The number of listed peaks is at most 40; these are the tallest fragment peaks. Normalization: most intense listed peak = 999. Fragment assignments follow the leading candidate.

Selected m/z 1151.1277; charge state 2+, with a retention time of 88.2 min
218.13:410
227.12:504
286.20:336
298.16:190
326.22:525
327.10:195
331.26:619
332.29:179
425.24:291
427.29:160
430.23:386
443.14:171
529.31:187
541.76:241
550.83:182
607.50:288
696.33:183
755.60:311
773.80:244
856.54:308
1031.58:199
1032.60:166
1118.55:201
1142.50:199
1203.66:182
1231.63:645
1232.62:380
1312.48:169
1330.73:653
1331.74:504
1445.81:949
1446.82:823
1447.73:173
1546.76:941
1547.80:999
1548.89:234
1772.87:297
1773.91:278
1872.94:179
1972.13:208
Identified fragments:
218.13: y2
331.26: y3
430.23: y4
529.31: y5
755.60: y7
856.54: y8
286.20: b2
696.33: b6
1031.58: b9
1118.55: b10
1231.63: b11
1330.73: b12
1445.81: b13
1546.76: b14
1772.87: b16
550.83: b10-H2O++
607.50: b11-H2O++
1203.66: a11
1032.60: b9 isotope
1232.62: b11 isotope
1331.74: b12 isotope
1446.82: b13 isotope
1547.80: b14 isotope
1773.91: b16 isotope
Sequences that fit:
  [+27.9949]-TRPEALSFTSIVDTPEVVLAK: 35%
  T[+27.9949]RPEALSFTSIVDTPEVVLAK: 30%

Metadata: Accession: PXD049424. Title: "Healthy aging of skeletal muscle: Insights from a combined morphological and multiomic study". The specimen is from Homo sapiens. Experimental condition: material: skeletal muscle biopsy; clinical group: healthy (no neuromuscular disorder); extract: whole tissue protein lysate, tryptic digest. Protease: trypsin. Instrument: Orbitrap Fusion Lumos; fragmentation: HCD. Low-resolution MS/MS; allow 0.5 m/z on fragment masses.